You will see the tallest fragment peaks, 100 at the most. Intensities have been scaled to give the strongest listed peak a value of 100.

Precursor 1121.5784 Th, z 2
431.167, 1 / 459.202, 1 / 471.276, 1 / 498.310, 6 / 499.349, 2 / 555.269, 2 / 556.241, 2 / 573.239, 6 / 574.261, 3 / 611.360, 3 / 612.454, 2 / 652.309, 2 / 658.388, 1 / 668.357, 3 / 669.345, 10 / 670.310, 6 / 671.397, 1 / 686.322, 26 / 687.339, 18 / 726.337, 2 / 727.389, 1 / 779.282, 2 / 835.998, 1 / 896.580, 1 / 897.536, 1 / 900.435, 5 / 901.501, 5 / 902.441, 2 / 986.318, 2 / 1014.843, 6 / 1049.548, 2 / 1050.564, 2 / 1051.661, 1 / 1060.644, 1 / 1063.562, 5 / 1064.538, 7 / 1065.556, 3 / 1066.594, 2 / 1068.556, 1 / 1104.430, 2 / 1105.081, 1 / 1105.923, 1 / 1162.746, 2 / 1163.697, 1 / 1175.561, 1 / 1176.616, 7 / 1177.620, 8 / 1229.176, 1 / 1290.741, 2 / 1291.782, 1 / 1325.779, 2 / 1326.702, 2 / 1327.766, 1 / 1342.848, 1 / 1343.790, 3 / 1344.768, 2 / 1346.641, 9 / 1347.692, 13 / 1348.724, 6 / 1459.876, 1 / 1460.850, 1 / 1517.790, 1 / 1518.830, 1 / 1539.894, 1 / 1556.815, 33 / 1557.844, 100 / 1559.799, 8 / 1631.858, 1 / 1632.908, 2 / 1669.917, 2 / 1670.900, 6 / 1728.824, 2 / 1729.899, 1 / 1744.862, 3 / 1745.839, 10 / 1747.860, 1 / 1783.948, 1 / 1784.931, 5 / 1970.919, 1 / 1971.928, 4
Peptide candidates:
1. [+57.0215]-SAGWNIPIGLLYC[+71.0371]DLPEPR - 40%
Fragment ions: 611.360 [y5], 900.435 [y7], 1176.616 [y9], 1346.641 [y11], 1556.815 [y13], 1669.917 [y14], 1783.948 [y15], 1049.548 [y18²⁺], 459.202 [b4], 573.239 [b5], 686.322 [b6], 1066.594 [b10], 1744.862 [b15], 1970.919 [b17], 1177.620 [y9 isotope]

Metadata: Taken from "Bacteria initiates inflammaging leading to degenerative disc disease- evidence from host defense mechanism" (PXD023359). Taxonomy: Homo sapiens. Conditions of this sample: clinical group: degenerated disc. Digestion was done with trypsin. For these measurements the instrument was LTQ Orbitrap Velos and fragmentation was done by CID.